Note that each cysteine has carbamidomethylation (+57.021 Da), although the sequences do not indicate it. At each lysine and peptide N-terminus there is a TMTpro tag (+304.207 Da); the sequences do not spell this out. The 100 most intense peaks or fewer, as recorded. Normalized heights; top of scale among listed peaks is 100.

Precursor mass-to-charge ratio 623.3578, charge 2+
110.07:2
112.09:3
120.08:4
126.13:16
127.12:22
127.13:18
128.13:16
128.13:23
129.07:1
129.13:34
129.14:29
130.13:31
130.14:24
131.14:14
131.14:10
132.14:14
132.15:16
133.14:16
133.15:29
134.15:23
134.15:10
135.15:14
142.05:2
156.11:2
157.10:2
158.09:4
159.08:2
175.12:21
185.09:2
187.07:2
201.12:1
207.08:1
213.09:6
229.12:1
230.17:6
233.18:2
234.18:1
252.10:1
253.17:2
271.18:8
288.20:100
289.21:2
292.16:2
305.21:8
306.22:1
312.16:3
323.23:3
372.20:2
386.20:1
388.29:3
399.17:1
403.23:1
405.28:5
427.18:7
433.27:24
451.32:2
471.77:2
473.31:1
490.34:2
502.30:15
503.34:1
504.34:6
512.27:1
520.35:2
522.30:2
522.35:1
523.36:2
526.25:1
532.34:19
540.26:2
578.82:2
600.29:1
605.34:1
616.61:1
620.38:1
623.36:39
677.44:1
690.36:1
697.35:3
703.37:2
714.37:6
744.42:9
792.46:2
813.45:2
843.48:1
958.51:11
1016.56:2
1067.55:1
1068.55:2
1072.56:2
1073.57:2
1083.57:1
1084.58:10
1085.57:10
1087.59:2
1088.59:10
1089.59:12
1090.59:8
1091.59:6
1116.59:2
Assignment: QVPDVDIR
Conf.: 0.99
Runners-up: none close
PTMs: only the fixed ones; Precursor mass error: -3.1 ppm; Taxon: Homo sapiens; Precursor neutral mass: 1244.701 Da; Residues the ladder does not order: P3-D4
Ions assigned: 288.20 = y2, 623.36 = p^2, 129.13 = tag reporter, 130.13 = tag reporter, 133.15 = tag reporter, 129.14 = tag reporter, 433.27 = b1, 130.14 = tag reporter, 128.13 = tag reporter, 134.15 = tag reporter, 127.12 = tag reporter, 175.12 = y1, 532.34 = b2, 127.13 = tag reporter, 126.13 = tag reporter, 132.15 = tag reporter, 128.13 = tag reporter, 133.14 = tag reporter, 502.30 = y4, 132.14 = tag reporter, 131.14 = tag reporter, 135.15 = tag reporter, 958.51 = b6, 134.15 = tag reporter, 131.14 = tag reporter, 744.42 = b4, 271.18 = y2-NH3, 305.21 = whole tag, 427.18 = int. PDVD, 714.37 = y6, 213.09 = int. PD, 504.34 = a2, 405.28 = a1, 158.09 = y1-NH3, 697.35 = y6-NH3, 112.09 = immonium R-NH3, 312.16 = int. VPD, 813.45 = y7, 540.26 = int. PDVDI, 289.21 = y2 isotope, 185.09 = int. PD-CO, 386.20 = y3-NH3, 201.12 = int. DI-CO, 403.23 = y3, 306.22 = whole tag isotope, 600.29 = y5-NH3, 843.48 = b5, 229.12 = int. DI

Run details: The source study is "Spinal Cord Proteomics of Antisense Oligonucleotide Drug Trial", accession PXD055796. Origin (species): Homo sapiens. Recorded for this sample: run type: fraction series; material: spinal cord tissue; extract: high-pH reversed-phase peptide fraction; fraction: 55. Protease used: trypsin. Peptides were fragmented with HCD and the spectra were recorded on Orbitrap Astral.